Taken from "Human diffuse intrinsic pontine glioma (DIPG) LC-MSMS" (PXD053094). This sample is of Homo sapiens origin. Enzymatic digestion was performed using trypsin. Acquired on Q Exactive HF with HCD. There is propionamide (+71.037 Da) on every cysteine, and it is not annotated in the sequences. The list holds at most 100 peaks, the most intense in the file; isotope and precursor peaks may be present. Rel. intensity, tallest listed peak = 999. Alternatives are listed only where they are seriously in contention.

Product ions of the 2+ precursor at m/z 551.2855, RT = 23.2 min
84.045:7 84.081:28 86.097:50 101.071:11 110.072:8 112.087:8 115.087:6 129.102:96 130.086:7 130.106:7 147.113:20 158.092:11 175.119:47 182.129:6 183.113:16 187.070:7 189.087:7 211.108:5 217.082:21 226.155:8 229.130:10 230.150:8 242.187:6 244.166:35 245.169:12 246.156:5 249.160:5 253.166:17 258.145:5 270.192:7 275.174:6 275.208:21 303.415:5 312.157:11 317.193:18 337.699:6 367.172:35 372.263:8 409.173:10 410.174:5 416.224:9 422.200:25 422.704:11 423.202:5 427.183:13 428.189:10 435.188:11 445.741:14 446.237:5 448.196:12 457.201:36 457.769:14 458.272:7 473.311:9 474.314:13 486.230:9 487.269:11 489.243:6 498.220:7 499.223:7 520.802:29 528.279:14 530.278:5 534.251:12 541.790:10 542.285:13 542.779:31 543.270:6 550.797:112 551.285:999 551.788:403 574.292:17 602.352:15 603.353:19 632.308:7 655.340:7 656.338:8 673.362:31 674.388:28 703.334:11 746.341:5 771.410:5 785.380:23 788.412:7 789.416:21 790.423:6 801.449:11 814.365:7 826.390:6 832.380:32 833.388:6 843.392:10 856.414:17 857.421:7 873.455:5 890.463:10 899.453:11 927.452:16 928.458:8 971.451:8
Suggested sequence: LREEQEAAR (confidence 99%)
Mods: none
Elemental formula: C44H76N16O17
Error: -0.9 ppm
Share of listed intensity explained: 64%
Bonds covered: 7 of 8
Fragment matches:
84.045: imm E-H2O
86.097: imm L/I
101.071: imm Q
112.087: imm R-NH3
158.092: y1-NH3
175.119: y1
229.130: y2-NH3
246.156: y2
253.166: b2-NH3
270.192: b2
317.193: y3
486.230: y8-NH3++
528.279: b4
542.285: parent-H2O++
542.779: parent-NH3++
551.285: parent++
551.788: parent++ isotope
574.292: y5
656.338: b5
703.334: y6
785.380: b6
814.365: y7-H2O
832.380: y7
833.388: y7 isotope
856.414: b7
857.421: b7 isotope
899.453: a8
927.452: b8
928.458: b8 isotope
971.451: y8-NH3